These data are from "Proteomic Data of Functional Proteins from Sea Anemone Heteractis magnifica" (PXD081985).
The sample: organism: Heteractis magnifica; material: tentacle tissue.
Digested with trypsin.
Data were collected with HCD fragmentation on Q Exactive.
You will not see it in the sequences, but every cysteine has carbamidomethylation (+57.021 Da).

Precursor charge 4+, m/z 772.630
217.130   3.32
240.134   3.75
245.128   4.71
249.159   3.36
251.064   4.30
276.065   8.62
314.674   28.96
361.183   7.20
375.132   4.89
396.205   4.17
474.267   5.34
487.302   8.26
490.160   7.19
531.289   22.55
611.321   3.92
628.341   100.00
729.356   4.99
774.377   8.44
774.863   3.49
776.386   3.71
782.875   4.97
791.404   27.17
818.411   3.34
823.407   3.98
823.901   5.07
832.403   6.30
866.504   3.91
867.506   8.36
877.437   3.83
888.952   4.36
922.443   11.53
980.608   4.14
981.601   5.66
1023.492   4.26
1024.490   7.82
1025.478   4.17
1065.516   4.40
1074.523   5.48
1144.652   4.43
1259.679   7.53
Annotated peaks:
- 361.183: y3 +ADR
- 474.267: y4 +I
- 531.289: y5 +G
- 628.341: y6 +P
- 314.674: y6^2
- 791.404: y7 +Y
- 396.205: y7^2
- 922.443: y8 +M
- 1023.492: y9 +T
- 276.065: b2 +CD
- 375.132: b3 +V
- 490.160: b4 +D
- 782.875: b13^2
- 832.403: b14^2 +V
- 888.952: b15^2 +L
- 611.321: y6-NH3
- 774.377: y7-NH3
- 823.407: b14-H2O^2
- 823.901: b14-NH3^2
- 1024.490: b19-NH3^2
- 1074.523: b20-H2O^2
Assignment: CDVDIRKDLYANTVLSGGSTMYPGIADR
Assignment confidence: 90%
Explained intensity: 76%; Backbone bonds with an ion: 13 of 27; Residues whose order the peaks leave open: C1-D2, I5-T13, S16-S19, A26-R28